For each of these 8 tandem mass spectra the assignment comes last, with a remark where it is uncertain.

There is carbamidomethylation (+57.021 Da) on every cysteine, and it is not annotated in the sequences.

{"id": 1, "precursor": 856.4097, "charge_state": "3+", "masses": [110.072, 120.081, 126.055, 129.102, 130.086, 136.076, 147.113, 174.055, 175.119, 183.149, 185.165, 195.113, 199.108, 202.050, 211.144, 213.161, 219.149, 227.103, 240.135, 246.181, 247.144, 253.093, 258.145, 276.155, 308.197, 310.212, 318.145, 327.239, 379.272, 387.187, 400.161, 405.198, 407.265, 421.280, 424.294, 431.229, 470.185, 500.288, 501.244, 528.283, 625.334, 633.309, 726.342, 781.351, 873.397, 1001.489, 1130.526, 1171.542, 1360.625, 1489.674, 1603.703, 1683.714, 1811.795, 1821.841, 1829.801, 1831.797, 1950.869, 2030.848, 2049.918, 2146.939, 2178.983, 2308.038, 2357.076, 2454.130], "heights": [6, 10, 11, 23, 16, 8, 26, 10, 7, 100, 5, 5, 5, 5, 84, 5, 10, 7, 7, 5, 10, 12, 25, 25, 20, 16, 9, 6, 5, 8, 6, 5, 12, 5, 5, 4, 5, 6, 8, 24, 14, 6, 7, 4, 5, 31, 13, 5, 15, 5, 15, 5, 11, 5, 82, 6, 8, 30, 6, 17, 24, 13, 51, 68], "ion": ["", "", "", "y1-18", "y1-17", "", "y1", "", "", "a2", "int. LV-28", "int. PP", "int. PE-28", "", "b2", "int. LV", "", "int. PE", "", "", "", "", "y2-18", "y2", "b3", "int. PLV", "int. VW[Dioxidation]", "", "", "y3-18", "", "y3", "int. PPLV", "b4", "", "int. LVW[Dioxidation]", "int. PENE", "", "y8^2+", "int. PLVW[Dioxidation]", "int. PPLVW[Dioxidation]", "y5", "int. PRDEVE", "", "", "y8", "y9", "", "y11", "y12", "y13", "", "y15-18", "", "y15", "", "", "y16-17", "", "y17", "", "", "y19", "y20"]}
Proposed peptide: LPPLVW[Dioxidation]PENETEEPRDEVEEK [0.90]

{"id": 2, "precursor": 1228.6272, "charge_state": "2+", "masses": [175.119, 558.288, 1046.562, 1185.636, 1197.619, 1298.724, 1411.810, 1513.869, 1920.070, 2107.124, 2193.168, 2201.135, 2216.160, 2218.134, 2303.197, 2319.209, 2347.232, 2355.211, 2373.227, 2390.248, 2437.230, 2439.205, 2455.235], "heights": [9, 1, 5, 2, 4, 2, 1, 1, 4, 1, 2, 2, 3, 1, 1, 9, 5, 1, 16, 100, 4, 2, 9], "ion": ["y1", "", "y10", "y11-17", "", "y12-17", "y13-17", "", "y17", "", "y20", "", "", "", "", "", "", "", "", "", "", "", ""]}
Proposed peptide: NM[Oxidation]SGELNYTIIRPAIVYGVGDR at M+2 [0.60]

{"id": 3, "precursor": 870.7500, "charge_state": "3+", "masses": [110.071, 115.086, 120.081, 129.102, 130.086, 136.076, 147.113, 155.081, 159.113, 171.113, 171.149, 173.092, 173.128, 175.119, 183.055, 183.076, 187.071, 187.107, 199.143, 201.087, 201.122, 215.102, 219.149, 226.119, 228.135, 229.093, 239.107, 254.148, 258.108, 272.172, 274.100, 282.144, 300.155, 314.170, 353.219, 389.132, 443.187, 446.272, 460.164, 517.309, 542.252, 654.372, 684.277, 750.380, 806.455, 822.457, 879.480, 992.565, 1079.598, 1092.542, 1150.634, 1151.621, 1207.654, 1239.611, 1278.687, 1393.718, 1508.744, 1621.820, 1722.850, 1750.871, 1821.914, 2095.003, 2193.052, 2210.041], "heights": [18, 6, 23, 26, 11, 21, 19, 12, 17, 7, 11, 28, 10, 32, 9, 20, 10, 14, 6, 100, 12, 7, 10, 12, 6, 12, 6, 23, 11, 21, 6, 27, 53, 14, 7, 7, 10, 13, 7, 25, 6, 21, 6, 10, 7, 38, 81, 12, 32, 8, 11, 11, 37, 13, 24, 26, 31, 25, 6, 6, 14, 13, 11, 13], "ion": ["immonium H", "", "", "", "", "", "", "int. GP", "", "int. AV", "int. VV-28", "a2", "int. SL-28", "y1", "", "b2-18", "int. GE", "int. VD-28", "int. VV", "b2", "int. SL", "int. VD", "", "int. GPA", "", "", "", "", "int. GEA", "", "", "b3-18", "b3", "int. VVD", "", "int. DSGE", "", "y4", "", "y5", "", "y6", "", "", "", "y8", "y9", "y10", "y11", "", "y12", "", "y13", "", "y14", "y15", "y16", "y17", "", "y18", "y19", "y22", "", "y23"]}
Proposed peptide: EAVVDSGEAELDDAGASLGPAHAGTLR at M+2 [0.90]

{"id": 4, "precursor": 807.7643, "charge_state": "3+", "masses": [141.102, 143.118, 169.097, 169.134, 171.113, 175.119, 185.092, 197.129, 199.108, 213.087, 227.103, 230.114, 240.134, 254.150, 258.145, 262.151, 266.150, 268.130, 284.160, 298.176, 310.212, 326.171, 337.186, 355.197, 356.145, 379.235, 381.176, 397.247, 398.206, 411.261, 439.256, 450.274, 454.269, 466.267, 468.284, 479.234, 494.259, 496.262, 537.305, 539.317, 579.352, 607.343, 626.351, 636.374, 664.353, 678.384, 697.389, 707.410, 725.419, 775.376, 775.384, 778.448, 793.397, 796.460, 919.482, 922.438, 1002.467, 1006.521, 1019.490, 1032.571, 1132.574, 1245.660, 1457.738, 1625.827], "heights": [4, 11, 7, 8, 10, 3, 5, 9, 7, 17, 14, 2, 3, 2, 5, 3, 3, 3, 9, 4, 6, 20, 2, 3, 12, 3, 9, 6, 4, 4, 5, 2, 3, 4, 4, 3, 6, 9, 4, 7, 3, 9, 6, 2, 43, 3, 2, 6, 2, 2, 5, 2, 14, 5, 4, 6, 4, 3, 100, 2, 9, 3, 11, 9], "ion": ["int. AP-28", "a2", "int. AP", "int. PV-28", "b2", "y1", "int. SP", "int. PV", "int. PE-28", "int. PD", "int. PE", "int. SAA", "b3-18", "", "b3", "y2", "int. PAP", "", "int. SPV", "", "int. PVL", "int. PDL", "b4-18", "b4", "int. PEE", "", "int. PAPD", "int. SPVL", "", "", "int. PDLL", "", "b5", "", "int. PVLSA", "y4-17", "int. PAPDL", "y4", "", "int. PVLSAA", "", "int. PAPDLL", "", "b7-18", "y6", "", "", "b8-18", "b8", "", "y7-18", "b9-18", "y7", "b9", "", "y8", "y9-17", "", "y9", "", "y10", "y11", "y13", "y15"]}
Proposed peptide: VASPVLSAAPAPDLLPEEPAPHSR [0.85]

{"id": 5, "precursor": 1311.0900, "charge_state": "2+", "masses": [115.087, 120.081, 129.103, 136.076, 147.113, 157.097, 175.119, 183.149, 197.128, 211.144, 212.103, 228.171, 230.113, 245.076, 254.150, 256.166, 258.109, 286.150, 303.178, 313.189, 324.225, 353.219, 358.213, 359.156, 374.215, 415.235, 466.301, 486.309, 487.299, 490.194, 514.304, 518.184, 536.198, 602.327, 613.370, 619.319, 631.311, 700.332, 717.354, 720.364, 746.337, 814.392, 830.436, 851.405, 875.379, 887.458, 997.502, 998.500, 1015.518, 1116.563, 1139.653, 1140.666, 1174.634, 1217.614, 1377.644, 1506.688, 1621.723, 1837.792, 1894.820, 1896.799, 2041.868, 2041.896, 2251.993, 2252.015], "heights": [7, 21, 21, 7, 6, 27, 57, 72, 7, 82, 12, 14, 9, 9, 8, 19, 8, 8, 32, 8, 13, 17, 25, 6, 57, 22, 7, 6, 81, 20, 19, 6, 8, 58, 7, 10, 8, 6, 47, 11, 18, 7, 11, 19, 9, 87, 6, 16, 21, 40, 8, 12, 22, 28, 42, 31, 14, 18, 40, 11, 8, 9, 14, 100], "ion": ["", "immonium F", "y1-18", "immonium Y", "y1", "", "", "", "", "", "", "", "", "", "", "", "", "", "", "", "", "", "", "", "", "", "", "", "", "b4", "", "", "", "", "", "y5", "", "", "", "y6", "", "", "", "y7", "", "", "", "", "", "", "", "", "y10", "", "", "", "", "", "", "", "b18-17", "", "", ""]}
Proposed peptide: MTQEFDEESGEYPLIMTGQTWK at M+1 [0.80]

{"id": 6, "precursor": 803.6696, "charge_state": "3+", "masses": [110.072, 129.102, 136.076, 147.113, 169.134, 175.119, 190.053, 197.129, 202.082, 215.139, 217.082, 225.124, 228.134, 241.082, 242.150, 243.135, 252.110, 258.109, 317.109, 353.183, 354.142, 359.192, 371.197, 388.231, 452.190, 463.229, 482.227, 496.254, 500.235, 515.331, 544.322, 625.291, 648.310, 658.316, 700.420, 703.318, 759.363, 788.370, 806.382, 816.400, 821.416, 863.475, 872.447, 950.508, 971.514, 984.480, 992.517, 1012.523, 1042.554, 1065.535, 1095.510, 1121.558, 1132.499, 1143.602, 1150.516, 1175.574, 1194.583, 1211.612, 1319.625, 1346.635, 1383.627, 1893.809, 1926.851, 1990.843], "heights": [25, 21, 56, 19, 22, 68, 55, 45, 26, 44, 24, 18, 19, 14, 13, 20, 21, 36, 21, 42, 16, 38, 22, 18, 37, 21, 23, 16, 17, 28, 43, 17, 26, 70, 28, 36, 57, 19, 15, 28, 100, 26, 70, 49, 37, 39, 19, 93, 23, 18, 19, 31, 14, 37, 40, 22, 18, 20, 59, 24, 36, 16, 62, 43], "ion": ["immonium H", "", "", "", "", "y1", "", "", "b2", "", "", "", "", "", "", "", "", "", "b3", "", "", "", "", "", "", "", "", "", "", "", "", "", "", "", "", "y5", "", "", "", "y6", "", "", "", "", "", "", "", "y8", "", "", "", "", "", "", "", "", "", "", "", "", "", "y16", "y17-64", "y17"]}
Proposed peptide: SNDTPPGSMSM[Oxidation]CDPVIDEHFR at M+1 [0.50]; or SNDTPPGSM[Oxidation]SMCDPVIDEHFR at M+1 [0.25]; or SNDTPP[Oxidation]GSMSMCDPVIDEHFR at M+1 [0.05]

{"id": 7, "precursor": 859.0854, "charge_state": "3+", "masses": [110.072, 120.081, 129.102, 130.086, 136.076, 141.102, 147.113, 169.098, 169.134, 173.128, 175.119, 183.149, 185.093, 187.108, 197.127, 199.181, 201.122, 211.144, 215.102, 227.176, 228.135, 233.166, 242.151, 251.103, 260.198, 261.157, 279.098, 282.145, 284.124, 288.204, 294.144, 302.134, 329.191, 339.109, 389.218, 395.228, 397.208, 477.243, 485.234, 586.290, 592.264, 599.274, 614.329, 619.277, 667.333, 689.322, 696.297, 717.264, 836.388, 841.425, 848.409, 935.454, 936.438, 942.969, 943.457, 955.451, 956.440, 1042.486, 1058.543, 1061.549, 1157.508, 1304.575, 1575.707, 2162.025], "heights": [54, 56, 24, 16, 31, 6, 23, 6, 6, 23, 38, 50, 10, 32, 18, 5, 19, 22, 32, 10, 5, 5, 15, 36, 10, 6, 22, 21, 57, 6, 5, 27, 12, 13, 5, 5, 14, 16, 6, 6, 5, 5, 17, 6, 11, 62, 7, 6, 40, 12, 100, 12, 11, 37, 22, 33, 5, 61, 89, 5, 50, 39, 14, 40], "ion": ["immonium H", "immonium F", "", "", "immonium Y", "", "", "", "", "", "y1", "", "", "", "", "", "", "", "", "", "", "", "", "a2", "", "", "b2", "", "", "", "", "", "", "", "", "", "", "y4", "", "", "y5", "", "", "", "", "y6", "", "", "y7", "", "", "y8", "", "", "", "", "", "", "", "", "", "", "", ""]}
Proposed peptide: DYLN[Deamidated]GLVAHVDEAELVFPDNTSR [0.50]; or DYLNGLVAHVDEAELVFPDNTSR at M+1 [0.40]

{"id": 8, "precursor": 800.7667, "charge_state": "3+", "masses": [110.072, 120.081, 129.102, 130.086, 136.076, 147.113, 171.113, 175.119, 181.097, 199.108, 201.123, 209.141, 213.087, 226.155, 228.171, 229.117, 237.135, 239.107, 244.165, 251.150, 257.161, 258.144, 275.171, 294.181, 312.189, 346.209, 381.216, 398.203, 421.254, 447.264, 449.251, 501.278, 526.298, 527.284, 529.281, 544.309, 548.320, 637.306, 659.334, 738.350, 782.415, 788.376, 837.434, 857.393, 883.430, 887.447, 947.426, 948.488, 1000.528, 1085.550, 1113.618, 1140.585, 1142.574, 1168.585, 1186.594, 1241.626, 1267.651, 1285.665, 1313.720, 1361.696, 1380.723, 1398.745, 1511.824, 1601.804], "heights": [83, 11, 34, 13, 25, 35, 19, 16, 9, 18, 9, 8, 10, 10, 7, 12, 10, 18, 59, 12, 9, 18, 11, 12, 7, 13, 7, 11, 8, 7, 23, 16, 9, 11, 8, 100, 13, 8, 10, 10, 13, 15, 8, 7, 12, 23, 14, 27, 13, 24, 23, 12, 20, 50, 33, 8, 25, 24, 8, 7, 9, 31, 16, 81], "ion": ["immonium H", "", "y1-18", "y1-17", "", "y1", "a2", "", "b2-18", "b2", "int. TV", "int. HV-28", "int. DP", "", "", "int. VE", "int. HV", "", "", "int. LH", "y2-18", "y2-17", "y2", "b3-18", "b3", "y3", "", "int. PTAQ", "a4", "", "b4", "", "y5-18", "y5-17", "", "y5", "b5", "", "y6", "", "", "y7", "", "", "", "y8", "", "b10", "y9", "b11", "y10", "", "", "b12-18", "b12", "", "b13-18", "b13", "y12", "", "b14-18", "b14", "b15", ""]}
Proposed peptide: TPLHVSAGGQHTVLLVEDPTAQK at M+2 [0.99]

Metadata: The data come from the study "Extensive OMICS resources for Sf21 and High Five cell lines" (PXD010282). Species in the dataset: Spodoptera frugiperda and Trichoplusia ni. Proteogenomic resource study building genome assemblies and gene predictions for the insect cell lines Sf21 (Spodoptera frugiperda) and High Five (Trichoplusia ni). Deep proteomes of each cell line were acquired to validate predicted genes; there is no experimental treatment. Peptides were generated by digestion with trypsin. These are deconvoluted peaks, so an ion of higher charge, the precursor included, can appear at its 1+ m/z.